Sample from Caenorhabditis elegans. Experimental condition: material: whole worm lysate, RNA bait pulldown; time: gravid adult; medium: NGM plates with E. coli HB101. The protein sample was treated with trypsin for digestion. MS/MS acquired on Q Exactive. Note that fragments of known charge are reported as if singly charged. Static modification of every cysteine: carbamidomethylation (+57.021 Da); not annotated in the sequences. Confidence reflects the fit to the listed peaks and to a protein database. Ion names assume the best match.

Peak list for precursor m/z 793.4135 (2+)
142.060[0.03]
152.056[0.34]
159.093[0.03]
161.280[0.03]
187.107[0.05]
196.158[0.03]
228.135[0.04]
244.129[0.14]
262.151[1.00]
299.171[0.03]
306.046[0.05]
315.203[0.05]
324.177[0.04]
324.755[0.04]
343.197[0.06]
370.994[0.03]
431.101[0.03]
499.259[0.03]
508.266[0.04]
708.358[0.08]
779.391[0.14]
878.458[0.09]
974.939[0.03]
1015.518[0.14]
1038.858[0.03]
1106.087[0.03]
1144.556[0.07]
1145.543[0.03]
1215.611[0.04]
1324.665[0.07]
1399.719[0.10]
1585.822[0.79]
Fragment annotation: y2 (262.151), y7 (779.391), y8 (878.458), y9 (1015.518), y9++ (508.266), y10 (1144.556), y13 (1399.719), b2 (187.107), b3 (244.129), b4 (343.197), b7 (708.358), b13 (1324.665), y9-H2O++ (499.259), a4 (315.203), precursor (1585.822)
ID: SVGVVEHVTSLTN[+0.9840]SR 0.99
Chemical formula: C66H112N20O25; Theoretical neutral mass: 1584.8107 Da; Bonds covered: 8 of 14; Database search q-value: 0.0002; Residues the ladder does not order: S1-V2, T9-N13, S14-R15